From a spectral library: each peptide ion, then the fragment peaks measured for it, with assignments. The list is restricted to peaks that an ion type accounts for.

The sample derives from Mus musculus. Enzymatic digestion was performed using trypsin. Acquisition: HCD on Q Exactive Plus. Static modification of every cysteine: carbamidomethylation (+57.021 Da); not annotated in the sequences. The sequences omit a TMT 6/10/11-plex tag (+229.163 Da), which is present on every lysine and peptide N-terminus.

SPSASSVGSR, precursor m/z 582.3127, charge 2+
112.087 8 imm R-NH3
157.097 6 int(VG)
158.092 24 y1-NH3+
175.118 38 y1+
187.107 1 int(SV)
230.170 100 whole tag
245.124 11 y2-NH3+
256.128 3 int(PSA)
289.206 35 a1+
302.145 17 y3-NH3+
317.201 59 b1+
319.171 5 y3+
343.161 6 int(PSAS)
401.213 3 y4-NH3+
418.240 8 y4+
424.215 3 y9++
473.293 2 a3+
487.262 2 y5-H2O+
501.285 7 b3+
505.273 3 y5+
529.263 2 int(PSASSV)
544.325 3 a4+
572.324 11 b4+
573.307 19 precursor-H2O++
592.301 5 y6+
641.343 2 b5-H2O+
659.353 15 b5+
663.340 6 y7+
718.390 3 a6+
728.374 12 b6-H2O+
746.386 20 b6+
750.371 8 y8+
817.461 3 a7+
829.413 5 y9-H2O+
830.402 3 y9-NH3+
845.451 7 b7+
847.423 45 y9+
902.477 2 b8+
Reliability: near certain

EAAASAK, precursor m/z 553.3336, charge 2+
102.055 1 imm E
230.170 100 whole tag
331.217 13 a1+
359.212 26 b1+
376.275 22 y1+
402.255 8 a2+
430.248 15 b2+
447.312 11 y2+
473.291 3 a3+
501.285 19 b3+
534.343 13 y3+
544.330 8 precursor-H2O++
572.323 13 b4+
605.381 15 y4+
659.354 12 b5+
676.417 8 y5+
712.377 2 b6-H2O+
730.391 5 b6+
747.452 14 y6+
Reliability: near certain